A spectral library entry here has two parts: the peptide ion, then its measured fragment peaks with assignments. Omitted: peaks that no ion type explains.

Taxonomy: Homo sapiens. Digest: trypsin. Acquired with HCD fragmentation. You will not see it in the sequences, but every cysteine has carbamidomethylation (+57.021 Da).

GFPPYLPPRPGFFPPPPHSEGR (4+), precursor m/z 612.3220
(120.08, 21.8) F immonium
(177.10, 15.6) a2
(232.14, 8.5) y2
(233.13, 17.6) int PY-CO
(261.13, 25.1) int PY
(358.18, 5.8) int PPY
(374.21, 8.7) int PYL
(390.20, 8.4) y7²⁺
(438.72, 7.9) y8²⁺
(448.22, 18.5) y4
(471.26, 7.6) int PPYL
(487.25, 21.4) y9²⁺
(537.03, 8.7) y19⁴⁺
(537.29, 12.4) y19⁴⁺ M+1
(561.30, 69.5) y20⁴⁺
(561.55, 100.0) y20⁴⁺ M+1
(561.80, 99.2) y20⁴⁺ M+2
(585.28, 19.6) y5
(591.31, 12.2) y16³⁺
(591.64, 16.8) y16³⁺ M+1
(682.33, 55.3) y6
(748.06, 9.9) y20³⁺
(779.38, 33.3) y7
(876.44, 21.0) y8
(886.46, 33.7) y16²⁺
(943.01, 9.5) y17²⁺
(943.51, 12.7) y17²⁺ M+1
(973.49, 6.8) y9
Chance of being right: 99%